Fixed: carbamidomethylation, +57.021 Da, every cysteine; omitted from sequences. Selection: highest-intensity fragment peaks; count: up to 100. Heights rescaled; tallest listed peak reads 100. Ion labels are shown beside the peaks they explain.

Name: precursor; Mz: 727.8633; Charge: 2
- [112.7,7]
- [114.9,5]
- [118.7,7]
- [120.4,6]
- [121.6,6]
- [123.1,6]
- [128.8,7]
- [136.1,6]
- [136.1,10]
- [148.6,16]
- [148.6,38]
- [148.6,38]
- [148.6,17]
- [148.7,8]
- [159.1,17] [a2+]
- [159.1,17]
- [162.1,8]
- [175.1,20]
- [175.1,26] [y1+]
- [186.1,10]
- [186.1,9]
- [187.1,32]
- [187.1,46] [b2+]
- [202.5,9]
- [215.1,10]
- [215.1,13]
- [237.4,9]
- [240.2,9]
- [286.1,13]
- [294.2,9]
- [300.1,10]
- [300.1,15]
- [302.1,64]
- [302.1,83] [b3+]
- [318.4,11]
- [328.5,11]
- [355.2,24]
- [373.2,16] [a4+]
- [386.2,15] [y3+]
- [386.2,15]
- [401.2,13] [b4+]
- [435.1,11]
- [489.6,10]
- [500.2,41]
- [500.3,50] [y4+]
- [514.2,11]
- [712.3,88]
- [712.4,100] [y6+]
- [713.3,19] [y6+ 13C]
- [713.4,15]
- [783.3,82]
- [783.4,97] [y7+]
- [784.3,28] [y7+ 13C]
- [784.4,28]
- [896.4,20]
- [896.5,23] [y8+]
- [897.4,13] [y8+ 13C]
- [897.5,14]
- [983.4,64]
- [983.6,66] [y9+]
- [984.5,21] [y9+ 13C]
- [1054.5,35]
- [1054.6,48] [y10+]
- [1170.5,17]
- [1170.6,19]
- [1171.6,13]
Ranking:
- SVDVASIAPDNPNR	99%
Theoretical neutral mass: 1453.7161 Da
Precursor error: -2.8 ppm
Precursor neutral mass: 1453.712 Da
Residues whose order the peaks leave open: S1-V2, P9-D10, P12-N13

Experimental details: Cleaved with trypsin. For these measurements the instrument was Orbitrap Fusion Lumos. Fragments were measured at unit resolution, so match them within 0.5 m/z.